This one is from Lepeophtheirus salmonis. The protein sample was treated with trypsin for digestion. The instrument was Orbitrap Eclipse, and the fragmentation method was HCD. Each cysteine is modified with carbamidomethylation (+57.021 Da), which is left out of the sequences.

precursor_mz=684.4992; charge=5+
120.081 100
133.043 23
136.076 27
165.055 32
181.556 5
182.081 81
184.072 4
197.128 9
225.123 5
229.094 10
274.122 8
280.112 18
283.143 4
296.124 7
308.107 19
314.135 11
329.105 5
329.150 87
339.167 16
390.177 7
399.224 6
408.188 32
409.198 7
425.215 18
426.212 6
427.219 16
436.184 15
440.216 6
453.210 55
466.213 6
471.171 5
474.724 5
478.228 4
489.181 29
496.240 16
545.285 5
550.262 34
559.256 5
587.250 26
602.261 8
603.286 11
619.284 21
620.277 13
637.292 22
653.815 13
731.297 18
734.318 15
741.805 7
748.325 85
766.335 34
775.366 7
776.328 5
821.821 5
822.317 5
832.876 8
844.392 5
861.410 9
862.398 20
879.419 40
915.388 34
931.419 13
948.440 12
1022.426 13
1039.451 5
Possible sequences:
  NGHCITHPFQCECIDGWTGLDCSKPICR 60%
  something else 40%
Neutral mass: 3417.460 Da
Fragment ions:
y4 545.29
y10++ 603.29
y11++ 653.82
y13++ 775.37
y14++ 832.88
b7+++ 274.12
immonium F 120.08
immonium C(cam) 133.04